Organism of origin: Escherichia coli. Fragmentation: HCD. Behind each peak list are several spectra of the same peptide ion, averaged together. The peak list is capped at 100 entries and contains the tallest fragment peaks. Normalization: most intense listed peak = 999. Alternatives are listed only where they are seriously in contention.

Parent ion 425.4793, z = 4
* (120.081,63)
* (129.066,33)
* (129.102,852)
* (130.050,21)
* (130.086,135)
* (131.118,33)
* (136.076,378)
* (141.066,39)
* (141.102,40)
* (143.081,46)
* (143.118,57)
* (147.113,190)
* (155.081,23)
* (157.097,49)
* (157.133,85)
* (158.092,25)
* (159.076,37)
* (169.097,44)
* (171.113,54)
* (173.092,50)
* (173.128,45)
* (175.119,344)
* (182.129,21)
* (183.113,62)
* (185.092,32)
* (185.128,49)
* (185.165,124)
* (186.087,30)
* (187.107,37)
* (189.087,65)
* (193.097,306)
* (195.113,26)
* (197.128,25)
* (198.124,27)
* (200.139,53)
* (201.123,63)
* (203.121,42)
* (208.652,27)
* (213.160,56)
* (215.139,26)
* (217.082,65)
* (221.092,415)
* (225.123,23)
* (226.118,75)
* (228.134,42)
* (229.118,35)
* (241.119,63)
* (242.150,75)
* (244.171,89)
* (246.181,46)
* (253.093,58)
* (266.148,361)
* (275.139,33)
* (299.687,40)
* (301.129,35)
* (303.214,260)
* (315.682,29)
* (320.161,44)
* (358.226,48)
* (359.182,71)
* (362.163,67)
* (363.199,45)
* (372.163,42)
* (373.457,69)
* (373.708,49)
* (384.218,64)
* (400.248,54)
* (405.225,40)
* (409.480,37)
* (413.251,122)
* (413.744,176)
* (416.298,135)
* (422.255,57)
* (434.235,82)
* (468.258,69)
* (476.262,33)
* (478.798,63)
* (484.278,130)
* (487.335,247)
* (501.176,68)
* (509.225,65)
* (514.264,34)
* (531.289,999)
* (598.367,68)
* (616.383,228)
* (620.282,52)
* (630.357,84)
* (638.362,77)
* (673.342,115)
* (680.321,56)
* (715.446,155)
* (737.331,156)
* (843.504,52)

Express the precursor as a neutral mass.
The expression (m/z − 1.00728) × 4 evaluates to 1697.888 Da.

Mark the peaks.
  175.119 y1
  303.214 y2
  416.298 y3
  208.652 y3^2
  487.335 y4
  244.171 y4^2
  616.383 y5
  715.446 y6
  358.226 y6^2
  843.504 y7
  422.255 y7^2
  478.798 y8^2
  400.248 y10^3
  484.278 y12^3
  501.176 b4
  372.163 b6^2
  158.092 y1-17
  200.139 y3-17^2
  598.367 y5-18
  299.687 y5-18^2
  413.251 y7-18^2
  413.744 y7-17^2
  185.092 b2-64
  409.480 parent-64^4

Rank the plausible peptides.
M[Oxidation]THDNKLQVEAIKR
Conf.: secure, 99%